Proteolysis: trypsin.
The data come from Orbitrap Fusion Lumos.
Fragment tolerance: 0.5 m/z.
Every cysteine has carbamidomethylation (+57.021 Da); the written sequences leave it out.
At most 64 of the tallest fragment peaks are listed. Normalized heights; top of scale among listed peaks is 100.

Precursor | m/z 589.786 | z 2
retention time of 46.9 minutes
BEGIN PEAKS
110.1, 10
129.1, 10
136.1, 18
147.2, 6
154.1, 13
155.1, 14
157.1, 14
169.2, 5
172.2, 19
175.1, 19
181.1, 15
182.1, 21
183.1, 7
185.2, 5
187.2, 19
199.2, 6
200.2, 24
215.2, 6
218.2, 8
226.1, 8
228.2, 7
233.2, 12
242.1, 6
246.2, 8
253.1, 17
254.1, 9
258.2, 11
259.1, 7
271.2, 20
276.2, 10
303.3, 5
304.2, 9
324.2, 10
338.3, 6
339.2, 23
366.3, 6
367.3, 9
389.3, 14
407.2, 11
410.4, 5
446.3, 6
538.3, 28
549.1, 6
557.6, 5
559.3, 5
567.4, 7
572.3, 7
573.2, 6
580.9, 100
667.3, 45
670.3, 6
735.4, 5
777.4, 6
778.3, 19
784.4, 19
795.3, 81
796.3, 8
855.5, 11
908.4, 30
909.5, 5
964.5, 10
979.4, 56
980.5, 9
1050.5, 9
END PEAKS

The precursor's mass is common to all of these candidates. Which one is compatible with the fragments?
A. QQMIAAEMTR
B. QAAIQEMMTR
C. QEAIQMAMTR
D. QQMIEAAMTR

Option: B; peptide: QAAIQEMMTR.

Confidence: 99%
Fragment ions: 175.1: y1, 276.2: y2, 407.2: y3, 538.3: y4, 667.3: y5, 795.3: y6, 908.4: y7, 979.4: y8, 1050.5: y9, 200.2: b2, 271.2: b3, 157.1: y1-H2O, 258.2: y2-H2O, 777.4: y6-H2O, 778.3: y6-NH3, 182.1: b2-H2O, 253.1: b3-H2O, 366.3: b4-H2O, 367.3: b4-NH3, 172.2: a2, 389.3: y3-H2O or y6-H2O^2+, 580.9: precursor-H2O^2+, 796.3: y6 iso1, 909.5: y7 iso1, 980.5: y8 iso1